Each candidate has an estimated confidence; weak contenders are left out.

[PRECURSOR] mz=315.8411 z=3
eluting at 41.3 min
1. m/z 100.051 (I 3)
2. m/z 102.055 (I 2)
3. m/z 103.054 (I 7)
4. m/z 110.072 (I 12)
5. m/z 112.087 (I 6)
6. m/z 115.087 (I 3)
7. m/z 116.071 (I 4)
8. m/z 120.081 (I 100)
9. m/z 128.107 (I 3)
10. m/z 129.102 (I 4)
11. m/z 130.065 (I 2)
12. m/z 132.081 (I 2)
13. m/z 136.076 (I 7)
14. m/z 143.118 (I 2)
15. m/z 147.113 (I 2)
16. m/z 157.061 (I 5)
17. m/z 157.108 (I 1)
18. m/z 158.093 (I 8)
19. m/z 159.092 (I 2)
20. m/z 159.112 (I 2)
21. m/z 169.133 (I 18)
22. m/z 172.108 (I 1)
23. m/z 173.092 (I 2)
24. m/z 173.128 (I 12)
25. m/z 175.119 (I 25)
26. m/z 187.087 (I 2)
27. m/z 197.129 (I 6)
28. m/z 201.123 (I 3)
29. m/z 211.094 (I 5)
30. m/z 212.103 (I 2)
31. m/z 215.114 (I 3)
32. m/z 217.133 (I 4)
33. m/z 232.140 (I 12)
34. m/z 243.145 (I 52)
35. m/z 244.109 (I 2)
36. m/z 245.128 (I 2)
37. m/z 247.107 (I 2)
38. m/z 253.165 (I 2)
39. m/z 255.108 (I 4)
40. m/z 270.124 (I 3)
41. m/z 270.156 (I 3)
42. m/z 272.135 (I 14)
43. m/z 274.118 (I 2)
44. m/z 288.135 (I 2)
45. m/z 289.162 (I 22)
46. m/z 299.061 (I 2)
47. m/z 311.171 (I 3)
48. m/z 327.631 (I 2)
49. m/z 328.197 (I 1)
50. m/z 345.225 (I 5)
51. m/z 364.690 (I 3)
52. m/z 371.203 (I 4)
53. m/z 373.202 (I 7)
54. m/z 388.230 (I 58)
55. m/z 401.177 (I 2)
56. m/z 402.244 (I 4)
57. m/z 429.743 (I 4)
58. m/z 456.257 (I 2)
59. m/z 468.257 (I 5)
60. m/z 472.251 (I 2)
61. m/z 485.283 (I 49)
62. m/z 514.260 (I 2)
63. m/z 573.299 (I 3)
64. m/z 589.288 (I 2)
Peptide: SIRDELGR
Match confidence: very strong, 99%
Runners-up: none close
Formula: C38H68N14O14 | Theoretical neutral mass: 944.5039 Da | Error: -2.6 ppm | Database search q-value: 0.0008 | Measured neutral mass: 944.501 Da | Residues the ladder does not order: none
Annotated peaks:
* 175.119 = y1
* 232.140 = y2
* 173.128 = a2
* 158.093 = y1-NH3
* 373.202 = y6++
* 112.087 = imm. R-NH3
* 345.225 = y3
* 429.743 = y7++
* 215.114 = y2-NH3
* 201.123 = b2
* 364.690 = y6-NH3++
* 589.288 = y5
* 472.251 = b4
* 102.055 = imm. E
* 456.257 = y4-H2O
* 328.197 = y3-NH3
* 157.108 = y1-H2O

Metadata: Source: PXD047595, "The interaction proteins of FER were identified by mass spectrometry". In terms of species, the sample is from Arabidopsis thaliana. Experimental condition: genotype: FER-GFP transgenic; treatment: FER-GFP pull-down. The protease here was trypsin. Run on Q Exactive Plus, fragmented with HCD.